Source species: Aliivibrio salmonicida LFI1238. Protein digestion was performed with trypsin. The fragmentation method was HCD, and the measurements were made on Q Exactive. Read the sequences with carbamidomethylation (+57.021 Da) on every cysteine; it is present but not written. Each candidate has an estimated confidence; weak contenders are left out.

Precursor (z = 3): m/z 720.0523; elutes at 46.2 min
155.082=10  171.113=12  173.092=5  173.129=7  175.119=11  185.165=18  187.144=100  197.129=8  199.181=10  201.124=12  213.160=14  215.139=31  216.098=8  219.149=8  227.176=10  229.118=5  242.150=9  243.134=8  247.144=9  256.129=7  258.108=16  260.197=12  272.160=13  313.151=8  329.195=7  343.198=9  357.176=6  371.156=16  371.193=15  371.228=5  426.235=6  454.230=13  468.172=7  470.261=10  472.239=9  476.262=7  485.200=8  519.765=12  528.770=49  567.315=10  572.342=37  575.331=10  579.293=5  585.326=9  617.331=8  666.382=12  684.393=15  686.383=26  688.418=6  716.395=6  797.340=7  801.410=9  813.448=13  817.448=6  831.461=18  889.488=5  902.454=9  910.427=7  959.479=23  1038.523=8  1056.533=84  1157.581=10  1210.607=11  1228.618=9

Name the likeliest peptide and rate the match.
1. TLGAEIVFVATPGTDNPSQLK | 99%

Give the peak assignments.
260.197 [y2]; 572.342 [y5]; 686.383 [y6]; 801.410 [y7]; 902.454 [y8]; 959.479 [y9]; 1056.533 [y10]; 528.770 [y10^2]; 1157.581 [y11]; 579.293 [y11^2]; 1228.618 [y12]; 215.139 [b2]; 272.160 [b3]; 343.198 [b4]; 472.239 [b5]; 585.326 [b6]; 684.393 [b7]; 831.461 [b8]; 371.228 [y3-NH3]; 1038.523 [y10-H2O]; 519.765 [y10-H2O^2]; 1210.607 [y12-H2O]; 197.129 [b2-H2O]; 454.230 [b5-H2O]; 567.315 [b6-H2O]; 666.382 [b7-H2O]; 813.448 [b8-H2O]; 187.144 [a2]; 155.082 [internal-PG]; 171.113 [internal-LG]; 173.092 [internal-AT]; 185.165 [internal-IV-CO]; 213.160 [internal-IV]; 216.098 [internal-SQ]; 219.149 [internal-VF-CO]; 242.150 [internal-QL]; 243.134 [internal-EI]; 247.144 [internal-VF]; 256.129 [internal-TPG]; 258.108 [internal-GAE]; 313.151 [internal-PSQ]; 357.176 [internal-TPGT]; 371.156 [internal-PGTD]; 371.193 [internal-LGAE]; 426.235 [internal-PSQL]; 485.200 [internal-PGTDN]

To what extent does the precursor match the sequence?
The calculated value is m/z 720.0512, and the resulting error is +1.5 ppm.

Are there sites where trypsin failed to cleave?
Missed sites: 0.

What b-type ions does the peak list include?
b2, b3, b4, b5, b6, b7 and b8.

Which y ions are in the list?
y2, y5, y6, y7, y8, y9, y10, y11 and y12.